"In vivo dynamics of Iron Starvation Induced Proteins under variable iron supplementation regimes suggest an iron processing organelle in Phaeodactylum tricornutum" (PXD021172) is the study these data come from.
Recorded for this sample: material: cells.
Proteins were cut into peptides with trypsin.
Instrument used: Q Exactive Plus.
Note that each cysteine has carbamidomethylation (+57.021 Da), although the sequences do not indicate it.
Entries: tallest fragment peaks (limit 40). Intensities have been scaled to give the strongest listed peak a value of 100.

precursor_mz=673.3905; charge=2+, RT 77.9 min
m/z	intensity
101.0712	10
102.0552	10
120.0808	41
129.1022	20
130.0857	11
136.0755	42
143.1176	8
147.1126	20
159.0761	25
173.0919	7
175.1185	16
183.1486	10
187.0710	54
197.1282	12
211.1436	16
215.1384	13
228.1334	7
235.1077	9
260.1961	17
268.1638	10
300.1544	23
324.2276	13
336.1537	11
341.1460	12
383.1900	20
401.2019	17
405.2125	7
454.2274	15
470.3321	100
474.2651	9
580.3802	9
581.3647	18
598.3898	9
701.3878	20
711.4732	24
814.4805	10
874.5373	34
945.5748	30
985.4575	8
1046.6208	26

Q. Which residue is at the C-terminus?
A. Lysine, symbol K.

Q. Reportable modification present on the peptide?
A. No reportable modification.

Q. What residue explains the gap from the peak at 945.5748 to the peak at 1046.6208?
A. The step is 101.0460; threonine (T) has residue mass 101.0477 and matches it.

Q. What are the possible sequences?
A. {"DALTAYLQPLLK": "99%"}

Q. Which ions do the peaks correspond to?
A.
147.1126: y(1)+
260.1961: y(2)+
470.3321: y(4)+
598.3898: y(5)+
711.4732: y(6)+
874.5373: y(7)+
945.5748: y(8)+
1046.6208: y(9)+
187.0710: b(2)+
300.1544: b(3)+
401.2019: b(4)+
129.1022: y(1)-H2O+
130.0857: y(1)-NH3+
581.3647: y(5)-NH3+
383.1900: b(4)-H2O+
454.2274: b(5)-H2O+
159.0761: a(2)+
173.0919: internal TA
183.1486: internal PL-CO
197.1282: internal LT-H2O
211.1436: internal PL
215.1384: internal LT
235.1077: internal AY
324.2276: internal PLL
336.1537: internal TAY
405.2125: internal YLQ
101.0712: imm(Q)
136.0755: imm(Y)

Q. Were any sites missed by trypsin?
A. There are none.

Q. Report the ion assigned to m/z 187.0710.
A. m/z 187.0710 is due to b(2)+, that is, the first 2 residues (DA), charge 1+.

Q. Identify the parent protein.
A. Uncharacterized protein (PTTT1_LOCUS50042, A0A8J9TYJ1), residues 9 to 20.